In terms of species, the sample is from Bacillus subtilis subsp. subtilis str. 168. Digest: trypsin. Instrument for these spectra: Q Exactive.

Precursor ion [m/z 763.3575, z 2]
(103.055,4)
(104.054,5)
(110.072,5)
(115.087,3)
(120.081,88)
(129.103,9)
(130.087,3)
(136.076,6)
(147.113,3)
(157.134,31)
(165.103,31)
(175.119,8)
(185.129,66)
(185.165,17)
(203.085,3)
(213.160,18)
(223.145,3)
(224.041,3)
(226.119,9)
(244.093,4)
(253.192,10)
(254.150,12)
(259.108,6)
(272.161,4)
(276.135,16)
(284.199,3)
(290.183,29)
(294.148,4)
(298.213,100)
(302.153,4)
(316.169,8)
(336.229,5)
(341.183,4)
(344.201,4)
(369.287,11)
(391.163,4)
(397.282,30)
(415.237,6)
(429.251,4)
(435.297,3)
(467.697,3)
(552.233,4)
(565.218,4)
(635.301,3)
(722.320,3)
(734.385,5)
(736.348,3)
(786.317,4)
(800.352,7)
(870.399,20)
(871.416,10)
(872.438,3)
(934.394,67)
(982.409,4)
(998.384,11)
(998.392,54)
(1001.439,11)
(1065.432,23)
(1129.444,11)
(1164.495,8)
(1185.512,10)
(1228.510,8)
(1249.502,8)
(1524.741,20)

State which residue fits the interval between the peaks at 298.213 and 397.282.
The spacing comes out at 99.069. That corresponds to valine (V), residue mass 99.068.

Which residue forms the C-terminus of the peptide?
Arginine, R.

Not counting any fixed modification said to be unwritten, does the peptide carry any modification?
Yes, report oxidation on M9 and oxidation on M11.

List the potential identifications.
AILVMPDTM(ox)SM(ox)ER, probability 99%

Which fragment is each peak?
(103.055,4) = ?
(104.054,5) = immonium M
(110.072,5) = ?
(115.087,3) = ?
(120.081,88) = ?
(129.103,9) = ?
(130.087,3) = ?
(136.076,6) = ?
(147.113,3) = ?
(157.134,31) = a2+
(165.103,31) = ?
(175.119,8) = y1+
(185.129,66) = b2+
(185.165,17) = ?
(203.085,3) = ?
(213.160,18) = ?
(223.145,3) = ?
(224.041,3) = ?
(226.119,9) = ?
(244.093,4) = ?
(253.192,10) = ?
(254.150,12) = ?
(259.108,6) = ?
(272.161,4) = ?
(276.135,16) = ?
(284.199,3) = ?
(290.183,29) = ?
(294.148,4) = ?
(298.213,100) = b3+
(302.153,4) = ?
(316.169,8) = ?
(336.229,5) = ?
(341.183,4) = ?
(344.201,4) = internal-LVM
(369.287,11) = a4+
(391.163,4) = ?
(397.282,30) = b4+
(415.237,6) = ?
(429.251,4) = ?
(435.297,3) = ?
(467.697,3) = ?
(552.233,4) = ?
(565.218,4) = y9++
(635.301,3) = ?
(722.320,3) = y6-CH4SO+
(734.385,5) = ?
(736.348,3) = ?
(786.317,4) = y6+
(800.352,7) = ?
(870.399,20) = ?
(871.416,10) = ?
(872.438,3) = ?
(934.394,67) = y8-CH4SO+
(982.409,4) = ?
(998.384,11) = ?
(998.392,54) = y8+
(1001.439,11) = ?
(1065.432,23) = y9-CH4SO+
(1129.444,11) = y9+
(1164.495,8) = ?
(1185.512,10) = ?
(1228.510,8) = y10+
(1249.502,8) = ?
(1524.741,20) = ?

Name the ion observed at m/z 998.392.
The ion y8+ gives the peak at m/z 998.392; it corresponds to the last 8 residues (PDTMSMER), charge 1+.

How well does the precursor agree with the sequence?
The m/z calculates to 763.3566, so the error is +1.2 ppm.

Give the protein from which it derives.
Cysteine synthase (cysK, P37887), residues 91 to 103.